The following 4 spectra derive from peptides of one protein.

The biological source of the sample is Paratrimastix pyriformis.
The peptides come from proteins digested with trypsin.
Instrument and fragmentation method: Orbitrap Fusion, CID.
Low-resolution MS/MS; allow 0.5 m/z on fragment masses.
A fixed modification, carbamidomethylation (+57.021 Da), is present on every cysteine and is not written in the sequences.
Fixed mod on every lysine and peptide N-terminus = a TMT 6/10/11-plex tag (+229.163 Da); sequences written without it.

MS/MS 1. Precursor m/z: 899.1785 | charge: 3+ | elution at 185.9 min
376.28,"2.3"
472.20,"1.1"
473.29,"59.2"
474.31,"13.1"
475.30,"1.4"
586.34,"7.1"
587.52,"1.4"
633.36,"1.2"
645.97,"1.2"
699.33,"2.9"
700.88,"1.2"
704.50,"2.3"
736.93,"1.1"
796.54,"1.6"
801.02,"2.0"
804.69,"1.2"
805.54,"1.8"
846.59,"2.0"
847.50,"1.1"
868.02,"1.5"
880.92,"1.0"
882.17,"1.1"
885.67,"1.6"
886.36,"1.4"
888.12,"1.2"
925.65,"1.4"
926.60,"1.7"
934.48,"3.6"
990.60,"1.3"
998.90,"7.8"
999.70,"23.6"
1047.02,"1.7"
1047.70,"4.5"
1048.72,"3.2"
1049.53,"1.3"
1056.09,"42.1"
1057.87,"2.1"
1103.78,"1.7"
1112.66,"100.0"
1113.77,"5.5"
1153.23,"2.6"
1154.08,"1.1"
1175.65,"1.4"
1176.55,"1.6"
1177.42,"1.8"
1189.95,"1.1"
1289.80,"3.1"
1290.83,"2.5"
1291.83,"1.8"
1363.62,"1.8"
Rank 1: ITFITELGANSDVMQFLIPK (0.99)
Ions assigned:
ion	m/z
y2	473.29
y2 iso1	474.31
b16++	998.90
y3	586.34
b7	1047.70
b6	934.48
b7 iso1	1048.72
b10	1289.80
y4	699.33
b10 iso1	1290.83
b4	704.50
y1	376.28
y5	846.59
y3 iso1	587.52
y5 iso1	847.50

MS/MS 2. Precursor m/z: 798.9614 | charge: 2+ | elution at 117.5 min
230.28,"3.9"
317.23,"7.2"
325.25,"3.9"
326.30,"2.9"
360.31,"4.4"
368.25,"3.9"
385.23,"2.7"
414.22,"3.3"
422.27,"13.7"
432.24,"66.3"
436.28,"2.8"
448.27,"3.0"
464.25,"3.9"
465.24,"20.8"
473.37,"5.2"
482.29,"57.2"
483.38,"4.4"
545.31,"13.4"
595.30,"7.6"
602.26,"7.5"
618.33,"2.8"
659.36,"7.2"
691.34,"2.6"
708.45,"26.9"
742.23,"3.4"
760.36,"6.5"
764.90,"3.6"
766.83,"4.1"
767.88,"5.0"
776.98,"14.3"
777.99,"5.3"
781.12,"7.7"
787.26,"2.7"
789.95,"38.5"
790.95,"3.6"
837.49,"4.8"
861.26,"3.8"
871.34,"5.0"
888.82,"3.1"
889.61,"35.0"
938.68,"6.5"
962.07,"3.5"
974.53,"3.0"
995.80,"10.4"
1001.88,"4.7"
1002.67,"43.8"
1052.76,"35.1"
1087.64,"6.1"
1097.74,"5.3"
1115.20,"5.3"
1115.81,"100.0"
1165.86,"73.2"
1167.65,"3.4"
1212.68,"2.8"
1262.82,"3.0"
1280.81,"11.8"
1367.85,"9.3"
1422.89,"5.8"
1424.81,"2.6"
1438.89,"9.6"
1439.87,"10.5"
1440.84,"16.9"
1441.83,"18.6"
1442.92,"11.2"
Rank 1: SDLGGTELLPPLR (0.99)
Ions assigned:
ion	m/z
b9	1115.81
y11	1165.86
b2	432.24
y4	482.29
b8	1002.67
precursor-H2O++	789.95
y10	1052.76
b7	889.61
y6	708.45
y4-NH3	465.24
b3	545.31
y12	1280.81
y9	995.80
y5	595.30
b4	602.26
b5	659.36
b1	317.23
y8	938.68
b6	760.36
a9	1087.64
b12	1422.89
b9-H2O	1097.74
b7-H2O	871.34
y7	837.49
y4 iso1	483.38
y3-NH3	368.25
y4-H2O	464.25
b2-H2O	414.22
y12-H2O	1262.82
b10	1212.68
y3	385.23

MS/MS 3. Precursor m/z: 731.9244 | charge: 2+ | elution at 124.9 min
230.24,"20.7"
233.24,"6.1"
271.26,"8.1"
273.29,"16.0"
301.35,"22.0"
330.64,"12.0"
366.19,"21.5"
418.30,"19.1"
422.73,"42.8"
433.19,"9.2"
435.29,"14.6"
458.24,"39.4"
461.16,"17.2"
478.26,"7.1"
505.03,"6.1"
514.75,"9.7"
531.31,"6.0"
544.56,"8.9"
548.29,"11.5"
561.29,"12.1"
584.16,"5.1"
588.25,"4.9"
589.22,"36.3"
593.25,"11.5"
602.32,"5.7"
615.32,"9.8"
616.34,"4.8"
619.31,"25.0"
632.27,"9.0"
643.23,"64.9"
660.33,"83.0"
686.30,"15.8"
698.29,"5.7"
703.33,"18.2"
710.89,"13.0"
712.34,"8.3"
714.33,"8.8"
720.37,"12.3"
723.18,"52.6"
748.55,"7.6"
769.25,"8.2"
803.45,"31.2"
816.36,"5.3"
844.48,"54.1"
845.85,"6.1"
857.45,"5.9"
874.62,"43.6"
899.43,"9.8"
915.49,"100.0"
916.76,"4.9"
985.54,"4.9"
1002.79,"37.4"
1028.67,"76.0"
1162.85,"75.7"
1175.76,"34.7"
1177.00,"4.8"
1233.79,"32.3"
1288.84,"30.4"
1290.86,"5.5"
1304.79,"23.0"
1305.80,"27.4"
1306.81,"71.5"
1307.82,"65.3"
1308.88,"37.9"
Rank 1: ACQAALAIFLR (0.99)
Ions assigned:
ion	m/z
b7	915.49
b4	660.33
b8	1028.67
y10	1162.85
b4-NH3	643.23
b6	844.48
precursor-H2O++	723.18
y8	874.62
y9	1002.79
b3	589.22
b9	1175.76
y7	803.45
b10	1288.84
y5	619.31
b1	301.35
y3-NH3	418.30
b2	461.16
a1	273.29
y3	435.29
a3	561.29
y4	548.29
a2	433.19
a4	632.27
b5-NH3	714.33
y2-NH3	271.26
y4-NH3	531.31
y8-NH3	857.45
y5-NH3	602.32
y9-NH3	985.54

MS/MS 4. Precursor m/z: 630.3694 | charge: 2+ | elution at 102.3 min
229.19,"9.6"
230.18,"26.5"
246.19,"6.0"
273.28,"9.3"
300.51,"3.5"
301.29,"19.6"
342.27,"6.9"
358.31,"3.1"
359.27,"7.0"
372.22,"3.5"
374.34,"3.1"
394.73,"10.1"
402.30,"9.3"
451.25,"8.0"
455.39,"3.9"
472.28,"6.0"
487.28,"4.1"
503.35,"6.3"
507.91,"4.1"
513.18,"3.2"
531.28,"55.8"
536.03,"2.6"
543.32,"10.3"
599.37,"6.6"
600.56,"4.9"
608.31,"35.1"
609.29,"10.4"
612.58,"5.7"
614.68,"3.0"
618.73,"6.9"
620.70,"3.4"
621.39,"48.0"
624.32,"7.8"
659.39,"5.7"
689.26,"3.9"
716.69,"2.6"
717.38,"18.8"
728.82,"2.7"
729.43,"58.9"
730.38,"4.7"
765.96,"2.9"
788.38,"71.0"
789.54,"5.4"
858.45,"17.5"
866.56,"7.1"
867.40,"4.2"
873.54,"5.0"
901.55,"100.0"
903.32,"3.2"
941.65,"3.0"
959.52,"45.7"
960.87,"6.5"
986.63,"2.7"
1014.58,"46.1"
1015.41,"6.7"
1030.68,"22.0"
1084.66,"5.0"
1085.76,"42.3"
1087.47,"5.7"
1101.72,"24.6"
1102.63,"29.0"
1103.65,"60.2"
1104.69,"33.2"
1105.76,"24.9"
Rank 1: ATEWALIAR (0.99)
Ions assigned:
ion	m/z
b6	901.55
b5	788.38
y6	729.43
b3	531.28
precursor-H2O++	621.39
b7	1014.58
y8	959.52
b8	1085.76
b1	301.29
b4	717.38
y7	858.45
y5	543.32
y2-NH3	229.19
b2	402.30
a1	273.28
y3	359.27
y3-NH3	342.27
b7 iso1	1015.41
a3	503.35
y2	246.19
y4	472.28
b5 iso1	789.54
a6	873.54
y6 iso1	730.38
y4-NH3	455.39
a2	374.34

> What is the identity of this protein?
Mast cell surface antigen-1 (PAPYR_2747, A0ABQ8UVW8).

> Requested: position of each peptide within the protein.
ITFITELGANSDVMQFLIPK (127-146), ACQAALAIFLR (291-301), SDLGGTELLPPLR (346-358), ATEWALIAR (932-940).

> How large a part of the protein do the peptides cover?
covered=53; length=966 residues; coverage=5%